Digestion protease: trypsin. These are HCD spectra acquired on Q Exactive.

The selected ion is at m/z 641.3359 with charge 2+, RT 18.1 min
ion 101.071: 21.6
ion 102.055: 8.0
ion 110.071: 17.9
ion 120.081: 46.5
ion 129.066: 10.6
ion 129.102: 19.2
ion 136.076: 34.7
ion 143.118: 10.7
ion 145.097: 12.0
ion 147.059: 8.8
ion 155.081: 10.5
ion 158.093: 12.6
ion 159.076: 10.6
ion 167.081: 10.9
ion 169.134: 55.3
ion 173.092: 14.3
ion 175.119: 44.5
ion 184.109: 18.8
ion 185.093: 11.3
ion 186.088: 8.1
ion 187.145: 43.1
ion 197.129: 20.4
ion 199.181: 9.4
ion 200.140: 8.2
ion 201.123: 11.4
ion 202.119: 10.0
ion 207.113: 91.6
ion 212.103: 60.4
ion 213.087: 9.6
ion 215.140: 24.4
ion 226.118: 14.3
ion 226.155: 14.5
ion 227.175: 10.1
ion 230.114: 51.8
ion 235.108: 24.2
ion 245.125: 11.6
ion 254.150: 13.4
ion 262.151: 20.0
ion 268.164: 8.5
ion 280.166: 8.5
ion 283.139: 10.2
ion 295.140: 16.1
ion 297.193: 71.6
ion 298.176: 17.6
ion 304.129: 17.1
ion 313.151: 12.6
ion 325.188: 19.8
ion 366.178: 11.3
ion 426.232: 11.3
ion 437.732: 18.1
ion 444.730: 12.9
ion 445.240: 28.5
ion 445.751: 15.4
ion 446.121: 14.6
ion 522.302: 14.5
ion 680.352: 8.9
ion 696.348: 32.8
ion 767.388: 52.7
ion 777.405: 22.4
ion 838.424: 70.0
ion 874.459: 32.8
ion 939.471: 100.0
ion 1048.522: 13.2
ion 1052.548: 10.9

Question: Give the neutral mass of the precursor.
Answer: Computed: 1280.657 Da. Method: (m/z − 1.00728) × 2.

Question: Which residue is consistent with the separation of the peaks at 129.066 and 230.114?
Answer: The peaks are 101.048 apart, matching threonine (T) with residue mass 101.048.

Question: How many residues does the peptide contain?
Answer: 12 residues in total.

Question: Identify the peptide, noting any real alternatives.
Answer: AGTITAAC[+71.0371]FLSR (0.90)

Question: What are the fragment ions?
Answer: 175.119: y1; 262.151: y2; 522.302: y4; 696.348: y5; 767.388: y6; 838.424: y7; 939.471: y8; 1052.548: y9; 129.066: b2; 230.114: b3; 158.093: y1-NH3; 245.125: y2-NH3; 212.103: b3-H2O; 325.188: b4-H2O; 426.232: b5-H2O; 101.071: a2; 202.119: a3; 145.097: internal TA-CO; 155.081: internal TA-H2O; 159.076: internal GT; 173.092: internal TA; 187.145: internal TI-CO; 197.129: internal TI-H2O; 201.123: internal LS; 215.140: internal TI; 120.081: F immonium

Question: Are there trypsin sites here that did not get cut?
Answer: None.

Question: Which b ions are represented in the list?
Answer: b2 and b3.

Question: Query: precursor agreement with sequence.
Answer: m/z calculated: 641.3346. Resulting error: +2.0 ppm.